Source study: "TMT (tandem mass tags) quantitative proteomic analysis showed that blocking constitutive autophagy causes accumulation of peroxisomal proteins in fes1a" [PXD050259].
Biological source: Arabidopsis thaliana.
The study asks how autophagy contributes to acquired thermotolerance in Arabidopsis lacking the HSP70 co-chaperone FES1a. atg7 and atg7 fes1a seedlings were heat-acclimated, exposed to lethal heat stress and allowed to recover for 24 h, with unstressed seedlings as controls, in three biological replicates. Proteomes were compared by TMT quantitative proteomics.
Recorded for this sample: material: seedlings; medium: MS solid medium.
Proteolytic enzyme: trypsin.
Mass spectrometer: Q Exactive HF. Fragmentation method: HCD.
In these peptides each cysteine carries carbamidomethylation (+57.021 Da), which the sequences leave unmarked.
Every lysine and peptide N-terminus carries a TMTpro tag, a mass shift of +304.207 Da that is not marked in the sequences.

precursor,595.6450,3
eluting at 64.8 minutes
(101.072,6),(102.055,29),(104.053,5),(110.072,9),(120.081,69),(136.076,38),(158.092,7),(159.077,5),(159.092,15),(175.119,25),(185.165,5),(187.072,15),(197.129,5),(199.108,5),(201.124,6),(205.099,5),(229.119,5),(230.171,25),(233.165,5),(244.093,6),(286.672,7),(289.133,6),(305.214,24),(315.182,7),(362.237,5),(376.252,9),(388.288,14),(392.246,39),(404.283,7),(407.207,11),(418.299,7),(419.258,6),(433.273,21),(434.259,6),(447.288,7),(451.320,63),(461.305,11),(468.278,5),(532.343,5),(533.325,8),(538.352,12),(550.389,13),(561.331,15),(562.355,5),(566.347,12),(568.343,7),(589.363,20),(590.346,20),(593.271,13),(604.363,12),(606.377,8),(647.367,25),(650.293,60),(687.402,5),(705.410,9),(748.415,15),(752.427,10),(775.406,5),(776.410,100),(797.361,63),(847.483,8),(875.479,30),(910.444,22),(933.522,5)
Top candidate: SPTGEVIFGGETMR
Conf.: confident, 99%
Alternative assignments: none found
Calculated mass: 1783.9099 Da
Precursor error: +1.8 ppm
Matched intensity: 60%
Bond coverage: 10 of 13
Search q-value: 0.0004
Protein match: Photosystem II CP43 reaction center protein (psbC, P56778)
Position in protein: 344-357
Protein's organism: Arabidopsis thaliana
Observed mass: 1783.913 Da
Residues the ladder does not order: P2-T3, G10-E11, T12-M13
Labelled peaks:
mz,ion
102.055,E immonium
104.053,M immonium
120.081,F immonium
158.092,y(1)-NH3
159.077,int TG
175.119,y(1)
187.072,int GE
199.108,int PT
201.124,int EV-CO
205.099,int FG
229.119,int EV
244.093,int GGE
289.133,y(2)-NH3
305.214,intact tag
392.246,b(1)
407.207,y(3)
461.305,a(2)
562.355,a(3)
590.346,b(3)
593.271,y(5)
647.367,b(4)
650.293,y(6)
748.415,a(5)
776.410,b(5)
797.361,y(7)
847.483,a(6)
875.479,b(6)
910.444,y(8)